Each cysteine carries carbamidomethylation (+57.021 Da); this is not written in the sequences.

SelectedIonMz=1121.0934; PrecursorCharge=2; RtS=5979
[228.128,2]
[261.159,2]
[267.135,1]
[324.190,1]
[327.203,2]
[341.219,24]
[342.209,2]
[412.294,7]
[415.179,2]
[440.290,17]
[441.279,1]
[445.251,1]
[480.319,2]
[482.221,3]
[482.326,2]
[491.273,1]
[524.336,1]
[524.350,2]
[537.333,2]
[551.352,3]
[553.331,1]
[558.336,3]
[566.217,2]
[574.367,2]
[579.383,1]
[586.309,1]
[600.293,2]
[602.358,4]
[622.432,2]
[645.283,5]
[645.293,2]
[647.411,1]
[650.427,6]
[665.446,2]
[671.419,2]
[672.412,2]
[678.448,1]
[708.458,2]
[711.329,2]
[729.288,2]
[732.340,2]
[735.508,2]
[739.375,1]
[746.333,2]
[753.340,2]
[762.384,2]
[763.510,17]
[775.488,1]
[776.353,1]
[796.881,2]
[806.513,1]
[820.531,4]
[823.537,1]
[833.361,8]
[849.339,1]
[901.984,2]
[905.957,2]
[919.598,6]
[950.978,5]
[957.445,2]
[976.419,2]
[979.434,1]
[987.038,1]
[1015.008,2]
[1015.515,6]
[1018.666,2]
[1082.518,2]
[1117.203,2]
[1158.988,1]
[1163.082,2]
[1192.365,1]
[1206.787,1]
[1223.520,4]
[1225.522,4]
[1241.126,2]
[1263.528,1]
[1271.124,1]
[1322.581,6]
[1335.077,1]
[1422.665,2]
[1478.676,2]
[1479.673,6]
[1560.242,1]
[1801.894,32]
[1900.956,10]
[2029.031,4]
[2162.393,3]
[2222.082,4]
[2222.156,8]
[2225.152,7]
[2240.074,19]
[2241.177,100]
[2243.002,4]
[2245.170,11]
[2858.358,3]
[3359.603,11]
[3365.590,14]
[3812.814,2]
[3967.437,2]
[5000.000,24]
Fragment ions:
| m/z | ion |
|---|---|
| 482.221 | y3 +FCR |
| 645.283 | y4 +Y |
| 746.333 | y5 +T |
| 833.361 | y6 +S |
| 1223.520 | y9 +ENF |
| 1322.581 | y10 +V |
| 711.329 | y11 2+ +V |
| 1478.676 | y12 +G |
| 1801.894 | y15 +PIL |
| 1900.956 | y16 +V |
| 950.978 | y16 2+ |
| 2029.031 | y17 +Q |
| 1015.008 | y17 2+ |
| 341.219 | b3 +LVQ |
| 440.290 | b4 +V |
| 537.333 | b5 +P |
| 650.427 | b6 +I |
| 763.510 | b7 +L |
| 820.531 | b8 +G |
| 919.598 | b9 +V |
| 1018.666 | b10 +V |
| 324.190 | b3-NH3 |
| 412.294 | a4 |
| 622.432 | a6 |
| 735.508 | a7 |
| 2241.177 | prec |
| 327.203 | int VQV |
| 480.319 | int PILGV |
| 579.383 | int PILGVV |
| 1015.515 | y17 2+ M+1 |
Best hit: LVQVPILGVVENFSTYFCR, high, 99%
Monoisotopic mass: 2240.1664 Da
Precursor error: +2.6 ppm
Share of listed intensity explained: 57%
Measured neutral mass: 2240.172 Da
Order not fixed by the main ion series: L1-V2, E11-F13, F17-R19

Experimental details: The material is from Adineta vaga. Experimental condition: material: whole animal soluble protein extract. Protein cleavage by trypsin. These spectra were measured on timsTOF Pro.